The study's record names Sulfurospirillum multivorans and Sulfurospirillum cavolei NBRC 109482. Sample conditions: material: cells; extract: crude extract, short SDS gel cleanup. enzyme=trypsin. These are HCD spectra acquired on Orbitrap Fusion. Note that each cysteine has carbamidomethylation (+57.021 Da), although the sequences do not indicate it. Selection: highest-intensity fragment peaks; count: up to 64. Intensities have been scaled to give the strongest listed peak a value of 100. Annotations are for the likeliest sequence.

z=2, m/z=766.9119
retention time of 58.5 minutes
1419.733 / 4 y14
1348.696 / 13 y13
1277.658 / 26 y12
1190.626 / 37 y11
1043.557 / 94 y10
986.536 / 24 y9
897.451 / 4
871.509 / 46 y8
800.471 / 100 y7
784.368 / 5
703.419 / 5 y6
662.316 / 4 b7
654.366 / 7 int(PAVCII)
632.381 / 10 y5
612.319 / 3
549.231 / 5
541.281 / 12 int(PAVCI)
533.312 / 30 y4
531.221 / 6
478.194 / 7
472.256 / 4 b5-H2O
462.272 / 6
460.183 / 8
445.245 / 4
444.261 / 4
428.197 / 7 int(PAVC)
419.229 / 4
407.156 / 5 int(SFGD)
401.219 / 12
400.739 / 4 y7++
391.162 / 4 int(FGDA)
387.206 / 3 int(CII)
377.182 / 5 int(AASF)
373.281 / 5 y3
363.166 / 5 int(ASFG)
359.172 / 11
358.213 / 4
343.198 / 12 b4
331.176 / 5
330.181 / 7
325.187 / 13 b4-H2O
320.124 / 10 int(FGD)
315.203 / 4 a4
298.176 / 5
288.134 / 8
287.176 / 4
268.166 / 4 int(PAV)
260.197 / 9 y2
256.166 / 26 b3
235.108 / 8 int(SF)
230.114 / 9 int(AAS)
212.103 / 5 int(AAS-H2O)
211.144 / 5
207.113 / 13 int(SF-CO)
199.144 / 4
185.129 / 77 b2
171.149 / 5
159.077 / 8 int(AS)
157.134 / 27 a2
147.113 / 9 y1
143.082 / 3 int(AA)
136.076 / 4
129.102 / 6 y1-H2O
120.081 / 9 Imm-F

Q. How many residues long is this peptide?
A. Number of residues: 15.

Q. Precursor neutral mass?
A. Result 1531.809 Da; calc: (m/z − 1.00728) × 2.

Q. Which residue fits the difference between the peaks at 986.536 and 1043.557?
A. Observed difference: 57.021. Matching residue: glycine (G). Residue mass: 57.021.

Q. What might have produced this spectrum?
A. IAASFGDAPAVCIIK (confidence 0.99)

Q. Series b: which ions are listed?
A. b2, b3, b4 and b7.

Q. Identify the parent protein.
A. Bifunctional purine biosynthesis protein PurH (purH, A0AA86AM24, Sulfurospirillum multivorans), residues 252 to 266.

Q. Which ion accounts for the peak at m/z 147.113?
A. m/z 147.113: y1, the last residue (K), charge 1+.

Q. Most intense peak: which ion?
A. What appears at m/z 800.471 is y7, namely the last 7 residues (PAVCIIK), charge 1+.